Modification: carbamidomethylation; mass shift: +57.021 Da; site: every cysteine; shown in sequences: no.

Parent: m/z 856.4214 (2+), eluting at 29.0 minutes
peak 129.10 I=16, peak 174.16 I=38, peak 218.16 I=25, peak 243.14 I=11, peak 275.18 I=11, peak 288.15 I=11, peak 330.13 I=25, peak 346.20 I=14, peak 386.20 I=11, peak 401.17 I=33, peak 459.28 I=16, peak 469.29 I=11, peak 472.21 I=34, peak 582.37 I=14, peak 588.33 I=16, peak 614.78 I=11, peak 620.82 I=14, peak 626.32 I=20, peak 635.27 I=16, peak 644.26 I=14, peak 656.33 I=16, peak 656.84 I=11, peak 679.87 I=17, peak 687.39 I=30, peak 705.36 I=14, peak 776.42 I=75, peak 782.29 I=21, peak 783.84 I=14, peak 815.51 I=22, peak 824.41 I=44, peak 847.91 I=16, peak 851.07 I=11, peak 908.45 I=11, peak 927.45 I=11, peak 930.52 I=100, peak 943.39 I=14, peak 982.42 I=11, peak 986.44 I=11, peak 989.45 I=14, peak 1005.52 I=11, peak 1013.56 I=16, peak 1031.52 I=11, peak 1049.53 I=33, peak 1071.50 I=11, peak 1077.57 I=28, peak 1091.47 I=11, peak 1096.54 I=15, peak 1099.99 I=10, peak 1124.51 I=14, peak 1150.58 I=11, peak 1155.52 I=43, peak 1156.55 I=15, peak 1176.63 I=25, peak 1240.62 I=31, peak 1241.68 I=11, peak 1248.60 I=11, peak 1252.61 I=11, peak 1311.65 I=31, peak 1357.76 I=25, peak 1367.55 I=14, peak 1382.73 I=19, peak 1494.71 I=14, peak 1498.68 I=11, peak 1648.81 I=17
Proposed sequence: DVDAAYM(+15.99)NKVELEAK (confidence 90%)
Calculated mass: 1710.8135 Da | Share of listed intensity explained: 38% | Cleavages seen: 6 of 14 | Precursor neutral mass: 1710.828 Da | Residues the ladder does not order: D1-D3, N8-E13, A14-K15
Peak assignments:
peak 129.10 I=16 y1-18, peak 174.16 I=38 n/a, peak 218.16 I=25 n/a, peak 243.14 I=11 n/a, peak 275.18 I=11 n/a, peak 288.15 I=11 n/a, peak 330.13 I=25 b3, peak 346.20 I=14 n/a, peak 386.20 I=11 n/a, peak 401.17 I=33 b4, peak 459.28 I=16 n/a, peak 469.29 I=11 n/a, peak 472.21 I=34 b5, peak 582.37 I=14 n/a, peak 588.33 I=16 n/a, peak 614.78 I=11 n/a, peak 620.82 I=14 y10^2, peak 626.32 I=20 n/a, peak 635.27 I=16 b6, peak 644.26 I=14 n/a, peak 656.33 I=16 y11^2, peak 656.84 I=11 n/a, peak 679.87 I=17 n/a, peak 687.39 I=30 n/a, peak 705.36 I=14 n/a, peak 776.42 I=75 n/a, peak 782.29 I=21 b7, peak 783.84 I=14 n/a, peak 815.51 I=22 n/a, peak 824.41 I=44 parent-64^2, peak 847.91 I=16 parent-17^2, peak 851.07 I=11 n/a, peak 908.45 I=11 n/a, peak 927.45 I=11 n/a, peak 930.52 I=100 y8, peak 943.39 I=14 n/a, peak 982.42 I=11 n/a, peak 986.44 I=11 n/a, peak 989.45 I=14 n/a, peak 1005.52 I=11 n/a, peak 1013.56 I=16 y9-64, peak 1031.52 I=11 n/a, peak 1049.53 I=33 n/a, peak 1071.50 I=11 n/a, peak 1077.57 I=28 y9, peak 1091.47 I=11 n/a, peak 1096.54 I=15 n/a, peak 1099.99 I=10 n/a, peak 1124.51 I=14 n/a, peak 1150.58 I=11 n/a, peak 1155.52 I=43 n/a, peak 1156.55 I=15 n/a, peak 1176.63 I=25 y10-64, peak 1240.62 I=31 y10, peak 1241.68 I=11 n/a, peak 1248.60 I=11 n/a, peak 1252.61 I=11 n/a, peak 1311.65 I=31 y11, peak 1357.76 I=25 n/a, peak 1367.55 I=14 n/a, peak 1382.73 I=19 n/a, peak 1494.71 I=14 b13, peak 1498.68 I=11 n/a, peak 1648.81 I=17 n/a

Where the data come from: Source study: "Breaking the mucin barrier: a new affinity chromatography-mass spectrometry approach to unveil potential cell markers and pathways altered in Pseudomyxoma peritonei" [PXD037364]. The study covers Homo sapiens and Trypanosoma cruzi cruzi. Digestion: trypsin. Instrument: TripleTOF 6600.